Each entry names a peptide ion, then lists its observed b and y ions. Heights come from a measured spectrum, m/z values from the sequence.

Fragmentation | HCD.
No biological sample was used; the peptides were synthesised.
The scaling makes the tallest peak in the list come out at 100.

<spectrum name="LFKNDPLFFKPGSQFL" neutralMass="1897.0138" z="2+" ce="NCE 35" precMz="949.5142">
<mz_values>132.102 261.160 279.170 503.298 618.325 648.335 715.377 776.430 819.438 828.461 923.499 975.530 1070.567 1122.598 1183.651 1280.704 1395.731 1509.774</mz_values>
<intensity_values>5 11 13 20 28 100 9 42 4 4 14 4 12 3 3 28 6 5</intensity_values>
<ann>"y1" "b2" "y2" "b4" "b5" "y6" "b6" "y7" "y14 2+" "b7" "y8" "b8" "y9" "b9" "y10" "y11" "y12" "y13"</ann>
</spectrum>

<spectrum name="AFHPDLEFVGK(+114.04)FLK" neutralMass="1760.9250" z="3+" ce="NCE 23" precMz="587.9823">
<mz_values>147.113 219.113 260.197 325.205 353.716 356.172 403.250 405.693 407.265 476.784 479.227 528.761 541.306 557.272 568.251 597.848 649.403 678.341 681.336 703.888 706.425 751.875 772.417 805.493 808.417 810.378 952.561 957.446 1056.515 1113.536</mz_values>
<intensity_values>13 2 4 2 10 13 22 11 7 20 21 10 1 2 4 2 9 3 9 20 100 4 8 26 12 45 12 56 7 1</intensity_values>
<ann>"y1" "b2" "y2" "y4 2+" "y5 2+" "b3" "y6 2+" "b7 2+" "y3" "y7 2+" "b8 2+" "b9 2+" "y8 2+" "b10 2+" "b5" "y9 2+" "y4" "b11 2+" "b6" "y11 2+" "y5" "b12 2+" "y12 2+" "y6" "b13 2+" "b7" "y7" "b8" "b9" "b10"</ann>
</spectrum>

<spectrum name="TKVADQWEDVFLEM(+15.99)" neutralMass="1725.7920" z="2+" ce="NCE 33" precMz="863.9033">
<mz_values>166.053 230.150 295.096 329.218 400.255 408.180 515.282 537.249 555.248 586.783 643.341 654.317 829.420 958.463 1073.490 1172.558 1319.627 1432.711 1561.753</mz_values>
<intensity_values>100 10 41 6 6 26 10 12 12 4 7 1 6 9 25 25 19 6 1</intensity_values>
<ann>"y1" "b2" "y2" "b3" "b4" "y3" "b5" "b9 2+" "y4" "b10 2+" "b6" "y5" "b7" "b8" "b9" "b10" "b11" "b12" "b13"</ann>
</spectrum>

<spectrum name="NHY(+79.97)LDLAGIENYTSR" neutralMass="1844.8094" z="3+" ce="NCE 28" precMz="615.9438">
<mz_values>175.119 252.109 262.151 363.199 418.671 454.189 482.700 495.139 526.262 608.223 640.305 723.250 769.348 836.334 882.432 907.371 939.453 964.392 1010.490 1077.476</mz_values>
<intensity_values>6 3 12 21 3 10 10 4 21 4 60 47 100 47 5 29 48 83 5 3</intensity_values>
<ann>"y1" "b2" "y2" "y3" "b6 2+" "b7 2+" "b8 2+" "b3" "y4" "b4" "y5" "b5" "y6" "b6" "y7" "b7" "y8" "b8" "y9" "b9"</ann>
</spectrum>

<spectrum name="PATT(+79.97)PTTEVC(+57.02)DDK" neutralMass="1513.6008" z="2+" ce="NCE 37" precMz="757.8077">
<mz_values>147.113 169.097 262.140 270.145 377.167 532.732 537.197 636.266 765.308 866.356 967.404 1064.456</mz_values>
<intensity_values>43 100 53 30 21 16 69 59 21 39 26 97</intensity_values>
<ann>"y1" "b2" "y2" "b3" "y3" "y9 2+" "y4" "y5" "y6" "y7" "y8" "y9"</ann>
</spectrum>

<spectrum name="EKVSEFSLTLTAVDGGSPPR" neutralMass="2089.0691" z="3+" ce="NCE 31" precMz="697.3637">
<mz_values>175.119 258.145 272.172 343.167 357.213 369.224 444.245 456.257 511.264 513.278 567.806 570.299 573.288 618.330 685.326 720.356 784.395 807.388 855.432 861.433 920.472 956.480 958.486 1021.520 1069.564 1134.604 1170.611 1306.689</mz_values>
<intensity_values>6 5 4 2 7 32 2 8 4 17 2 72 3 3 100 5 49 5 27 3 9 26 2 11 5 5 4 4</intensity_values>
<ann>"y1" "b2" "y2" "y7 2+" "b3" "y3" "b4" "y4" "b9 2+" "y5" "b10 2+" "y6" "b5" "b11 2+" "y7" "b6" "y8" "b7" "y9" "b17 2+" "b8" "y10" "b19 2+" "b9" "y11" "b10" "y12" "b12"</ann>
</spectrum>

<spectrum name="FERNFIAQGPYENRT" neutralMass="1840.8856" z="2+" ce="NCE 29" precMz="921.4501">
<mz_values>390.210 783.395 861.921 1035.485 1452.691</mz_values>
<intensity_values>100 100 100 100 50</intensity_values>
<ann>"y3" "y13 2+" "b14 2+" "y9" "b12"</ann>
</spectrum>

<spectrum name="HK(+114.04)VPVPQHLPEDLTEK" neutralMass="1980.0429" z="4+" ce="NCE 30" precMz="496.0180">
<mz_values>147.113 240.140 276.155 288.666 338.200 377.203 380.204 416.208 436.226 479.272 490.287 519.286 541.280 575.828 576.325 605.314 653.836 675.394 703.370 734.357 746.389 751.896 831.409 900.505 944.494 1081.552</mz_values>
<intensity_values>12 9 6 30 17 11 8 16 13 27 12 7 24 3 5 11 100 9 5 5 3 2 70 2 18 19</intensity_values>
<ann>"y1" "b3 2+" "y2" "b4 2+" "b5 2+" "y3" "b2" "y7 2+" "y11 3+" "b3" "y4" "b8 2+" "y9 2+" "b9 2+" "b4" "y5" "y11 2+" "b5" "y12 2+" "y6" "b12 2+" "y13 2+" "y7" "b7" "y8" "y9"</ann>
</spectrum>

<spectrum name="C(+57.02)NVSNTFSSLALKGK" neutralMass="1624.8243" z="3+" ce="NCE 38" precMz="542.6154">
<mz_values>147.113 204.134 258.679 275.081 315.221 332.229 358.737 374.149 445.313 461.181 516.350 575.224 629.434 676.272 716.466 803.499 950.567 1051.615</mz_values>
<intensity_values>45 79 3 100 4 92 3 65 50 19 93 10 26 37 37 73 17 4</intensity_values>
<ann>"y1" "y2" "y5 2+" "b2" "y6 2+" "y3" "y7 2+" "b3" "y4" "b4" "y5" "b5" "y6" "b6" "y7" "y8" "y9" "y10"</ann>
</spectrum>

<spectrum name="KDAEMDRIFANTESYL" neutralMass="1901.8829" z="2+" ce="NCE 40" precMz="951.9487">
<mz_values>132.102 244.129 295.165 315.166 444.209 553.769 589.287 646.309 690.276 696.832 846.377 1106.530 1177.567 1291.610</mz_values>
<intensity_values>29 79 100 35 21 38 21 44 21 18 82 38 32 35</intensity_values>
<ann>"y1" "b2" "y2" "b3" "b4" "b9 2+" "b10 2+" "b11 2+" "b6" "b12 2+" "b7" "b9" "b10" "b11"</ann>
</spectrum>

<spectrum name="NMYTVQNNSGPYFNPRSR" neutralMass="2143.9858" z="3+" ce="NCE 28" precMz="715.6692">
<mz_values>246.091 409.154 510.202 518.770 547.281 590.797 647.818 704.839 768.869 818.403 868.927 942.428 950.458 1015.979</mz_values>
<intensity_values>20 15 4 1 3 5 9 29 53 33 83 6 100 3</intensity_values>
<ann>"b2" "b3" "b4" "y8 2+" "y9 2+" "y10 2+" "y11 2+" "y12 2+" "y13 2+" "y14 2+" "y15 2+" "b16 2+" "y16 2+" "y17 2+"</ann>
</spectrum>

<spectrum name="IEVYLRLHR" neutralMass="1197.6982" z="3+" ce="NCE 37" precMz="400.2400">
<mz_values>175.119 243.134 291.185 312.178 342.202 347.727 425.262 429.259 478.793 543.314 581.363 694.447 774.451 857.510</mz_values>
<intensity_values>100 15 3 13 2 6 22 17 52 48 2 2 5 3</intensity_values>
<ann>"y1" "b2" "y4 2+" "y2" "b3" "y5 2+" "y3" "y6 2+" "y7 2+" "y8 2+" "y4" "y5" "b6" "y6"</ann>
</spectrum>

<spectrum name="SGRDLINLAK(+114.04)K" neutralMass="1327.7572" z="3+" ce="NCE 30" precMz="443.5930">
<mz_values>147.113 208.598 265.140 287.190 301.162 321.682 344.211 378.704 389.251 416.189 435.246 460.288 529.273 573.372 621.370 642.357 687.415 756.400 869.484 940.521</mz_values>
<intensity_values>9 3 5 3 2 2 2 8 35 27 3 68 100 32 1 46 42 55 3 6</intensity_values>
<ann>"y1" "b4 2+" "b5 2+" "y4 2+" "b3" "b6 2+" "y5 2+" "b7 2+" "y2" "b4" "b8 2+" "y3" "b5" "y4" "y10 2+" "b6" "y5" "b7" "b8" "b9"</ann>
</spectrum>